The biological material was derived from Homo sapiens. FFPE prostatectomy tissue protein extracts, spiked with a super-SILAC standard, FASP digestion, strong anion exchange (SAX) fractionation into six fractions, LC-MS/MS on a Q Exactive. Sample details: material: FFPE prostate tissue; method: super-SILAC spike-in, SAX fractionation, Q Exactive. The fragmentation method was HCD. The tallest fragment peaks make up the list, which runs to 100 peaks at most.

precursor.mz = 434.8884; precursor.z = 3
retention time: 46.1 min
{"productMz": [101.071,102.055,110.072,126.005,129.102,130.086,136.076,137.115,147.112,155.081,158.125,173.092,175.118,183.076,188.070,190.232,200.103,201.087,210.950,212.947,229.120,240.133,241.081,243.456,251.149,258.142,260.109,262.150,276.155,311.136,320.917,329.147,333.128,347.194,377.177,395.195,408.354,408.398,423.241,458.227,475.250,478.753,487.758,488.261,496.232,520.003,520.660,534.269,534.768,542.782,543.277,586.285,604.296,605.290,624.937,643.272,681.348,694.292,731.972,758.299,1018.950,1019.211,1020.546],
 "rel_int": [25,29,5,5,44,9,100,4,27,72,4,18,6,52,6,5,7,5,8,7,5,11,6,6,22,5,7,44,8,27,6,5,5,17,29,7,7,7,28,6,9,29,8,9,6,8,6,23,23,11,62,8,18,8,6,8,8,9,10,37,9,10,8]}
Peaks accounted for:
101.071 imm Q
102.055 a1
129.102 y1-H2O
130.086 y1-NH3
147.112 y1
173.092 a2
183.076 b2-H2O
201.087 b2
229.120 y4-H2O++
258.142 y2-H2O
276.155 y2
311.136 b3-H2O
329.147 b3
347.194 y3
423.241 y7++
458.227 y4-NH3
475.250 y4
478.753 y8-H2O++
487.758 y8++
488.261 y8++ iso1
542.782 y9-H2O++
543.277 y9-NH3++
586.285 b5
604.296 y5
681.348 b6-H2O
Match: EAQEKLEQAEK (confidence 55%) or EAQELKEQAEK (confidence 30%)